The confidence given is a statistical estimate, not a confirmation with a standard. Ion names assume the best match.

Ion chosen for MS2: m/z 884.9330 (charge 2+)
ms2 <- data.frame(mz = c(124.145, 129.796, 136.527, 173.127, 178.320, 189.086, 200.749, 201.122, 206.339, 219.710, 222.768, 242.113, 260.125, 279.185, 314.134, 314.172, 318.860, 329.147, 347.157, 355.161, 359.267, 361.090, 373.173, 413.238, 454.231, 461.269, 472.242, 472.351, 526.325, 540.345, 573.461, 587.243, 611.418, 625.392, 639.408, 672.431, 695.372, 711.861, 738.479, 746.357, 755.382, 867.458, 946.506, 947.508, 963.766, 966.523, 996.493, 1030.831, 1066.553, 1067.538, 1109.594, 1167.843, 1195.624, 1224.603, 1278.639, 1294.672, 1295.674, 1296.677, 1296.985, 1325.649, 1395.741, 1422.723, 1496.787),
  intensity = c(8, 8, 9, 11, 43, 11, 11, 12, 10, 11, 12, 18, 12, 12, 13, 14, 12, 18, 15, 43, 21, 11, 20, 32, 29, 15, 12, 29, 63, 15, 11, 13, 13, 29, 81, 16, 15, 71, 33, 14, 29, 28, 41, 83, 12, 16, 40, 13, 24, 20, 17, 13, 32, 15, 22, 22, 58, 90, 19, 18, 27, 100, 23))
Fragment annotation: 189.086 b2, 242.113 b3-H2O, 260.125 b3, 314.134 int(PTD), 329.147 b4-H2O, 347.157 b4, 461.269 y4, 695.372 y6, 711.861 y13++, 746.357 y14-H2O++, 755.382 y14++, 867.458 y8, 996.493 y9, 1109.594 y10, 1224.603 y11, 1325.649 y12, 1422.723 y13
Best candidate: TSASPTDIETAYASLNK
Probability: 99%
Mods: none
Monoisotopic mass: 1767.8527 Da
Intensity explained: 28%
Cleavages seen: 10 of 16
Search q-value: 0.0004
Organism: Rhodotorula toruloides
Neutral mass: 1767.851 Da
Order not shown by the fragments: T1-S2, T10-A11, Y12-A13, S14-K17

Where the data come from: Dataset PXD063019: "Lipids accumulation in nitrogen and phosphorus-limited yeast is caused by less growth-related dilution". Species listed for the study: Yarrowia lipolytica and Rhodotorula toruloides. Conditions of this sample: strain: IFO0880; material: cells; method: label-free data-dependent acquisition, Orbitrap Fusion Lumos. The protease used was trypsin. How were the ions fragmented? By HCD.